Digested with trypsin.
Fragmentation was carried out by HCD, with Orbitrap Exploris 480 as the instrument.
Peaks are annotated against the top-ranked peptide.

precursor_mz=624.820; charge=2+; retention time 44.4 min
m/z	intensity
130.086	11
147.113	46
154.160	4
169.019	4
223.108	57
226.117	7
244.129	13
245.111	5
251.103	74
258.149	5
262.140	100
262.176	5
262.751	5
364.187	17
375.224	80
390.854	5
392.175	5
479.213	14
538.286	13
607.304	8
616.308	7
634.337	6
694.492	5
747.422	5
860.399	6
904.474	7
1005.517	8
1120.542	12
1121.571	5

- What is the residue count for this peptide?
  Peptide length = 11 residues.

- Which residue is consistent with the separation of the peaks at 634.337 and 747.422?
  The gap is 113.085, which matches leucine or isoleucine (L/I), residue mass 113.084.

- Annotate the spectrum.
  147.113: y1 +K, 634.337: y6, 747.422: y7 +L, 1005.517: y9 +EE, 1120.542: y10 +D, 244.129: b2 +KD, 860.399: b8, 130.086: y1-17, 258.149: y2-18, 226.117: b2-18, 616.308: p-17(2+)

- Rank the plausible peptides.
  KDEELSSALEK
How sure: 0.99
Other contenders: nothing close